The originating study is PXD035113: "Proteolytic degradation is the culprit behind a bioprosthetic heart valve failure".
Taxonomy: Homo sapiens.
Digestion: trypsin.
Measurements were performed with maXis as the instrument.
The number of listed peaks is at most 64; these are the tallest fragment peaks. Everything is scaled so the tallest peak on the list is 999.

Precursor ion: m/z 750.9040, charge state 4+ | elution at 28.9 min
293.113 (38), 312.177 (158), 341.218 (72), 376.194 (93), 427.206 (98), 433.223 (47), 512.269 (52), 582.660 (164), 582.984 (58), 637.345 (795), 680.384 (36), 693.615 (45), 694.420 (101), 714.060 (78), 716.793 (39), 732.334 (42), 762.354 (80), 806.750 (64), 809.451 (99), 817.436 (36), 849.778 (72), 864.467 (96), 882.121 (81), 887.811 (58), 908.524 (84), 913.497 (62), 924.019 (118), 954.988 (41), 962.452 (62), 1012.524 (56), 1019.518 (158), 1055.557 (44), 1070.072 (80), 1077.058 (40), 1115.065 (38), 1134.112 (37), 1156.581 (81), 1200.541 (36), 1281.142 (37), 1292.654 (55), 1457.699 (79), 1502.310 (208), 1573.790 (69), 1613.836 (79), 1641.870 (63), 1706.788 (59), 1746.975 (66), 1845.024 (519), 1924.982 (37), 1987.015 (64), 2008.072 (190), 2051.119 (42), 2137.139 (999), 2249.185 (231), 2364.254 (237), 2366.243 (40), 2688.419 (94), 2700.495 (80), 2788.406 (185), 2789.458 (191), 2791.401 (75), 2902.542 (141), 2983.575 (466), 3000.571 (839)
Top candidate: VLQIEKEGAIHREELVYELNPLDHR (confident, 99%)
Theoretical neutral mass: 2999.5829 Da | Precursor error: +1.3 ppm | Neutral mass: 2999.587 Da
Interpreted peaks: YE internal 293.113, y(2)+ 312.177, b(3)+ 341.218, y(6)++ 376.194, y(3)+ 427.206, b(15)+++ 582.660, y(5)+ 637.345, b(6)-NH3+ 694.420, y(20)+++ 806.750, y(21)+++ 849.778, y(7)+ 864.467, y(9)+ 1156.581, b(16)+ 1845.024, b(17)+ 2008.072, b(18)+ 2137.139, b(20)+ 2364.254, y(23)+ 2788.406, precursor+ 3000.571